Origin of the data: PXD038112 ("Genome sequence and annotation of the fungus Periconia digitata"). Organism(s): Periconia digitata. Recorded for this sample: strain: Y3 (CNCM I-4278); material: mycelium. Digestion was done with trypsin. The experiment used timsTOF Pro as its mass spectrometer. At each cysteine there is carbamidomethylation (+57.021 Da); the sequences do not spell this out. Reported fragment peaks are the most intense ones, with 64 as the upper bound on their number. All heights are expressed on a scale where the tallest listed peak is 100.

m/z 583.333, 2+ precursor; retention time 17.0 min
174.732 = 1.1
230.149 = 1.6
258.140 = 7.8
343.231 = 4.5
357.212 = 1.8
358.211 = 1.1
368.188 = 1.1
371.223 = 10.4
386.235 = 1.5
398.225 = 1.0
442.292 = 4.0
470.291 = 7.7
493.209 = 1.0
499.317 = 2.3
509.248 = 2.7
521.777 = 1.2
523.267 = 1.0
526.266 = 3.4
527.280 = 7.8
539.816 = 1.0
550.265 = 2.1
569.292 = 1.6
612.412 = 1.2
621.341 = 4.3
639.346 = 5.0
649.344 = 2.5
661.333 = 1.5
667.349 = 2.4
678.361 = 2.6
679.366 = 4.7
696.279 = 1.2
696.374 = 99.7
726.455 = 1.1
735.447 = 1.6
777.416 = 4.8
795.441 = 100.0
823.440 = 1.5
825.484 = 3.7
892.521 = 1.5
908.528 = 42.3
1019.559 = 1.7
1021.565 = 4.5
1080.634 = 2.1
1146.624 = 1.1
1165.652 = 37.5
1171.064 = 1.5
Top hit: SGIIVGLNAGHK
Confidence in the match: 0.99
Chemical formula: C51H88N16O15 | From protein: 60S ribosomal protein L36 (PDIGIT_LOCUS14648, A0A9W4XWV0) | Residues: 60-71 | Species: Periconia digitata | Residues whose order the peaks leave open: G2-I3, N8-A9, G10-H11
Assignments: 230.149 a3 | 258.140 b3 | 343.231 a4 | 371.223 b4 | 398.225 y8^2 | 470.291 b5 | 509.248 y5-NH3 | 526.266 y5 | 539.816 y11^2 | 639.346 y6 | 696.374 y7 | 795.441 y8 | 825.484 b9 | 908.528 y9 | 1019.559 b11 | 1165.652 p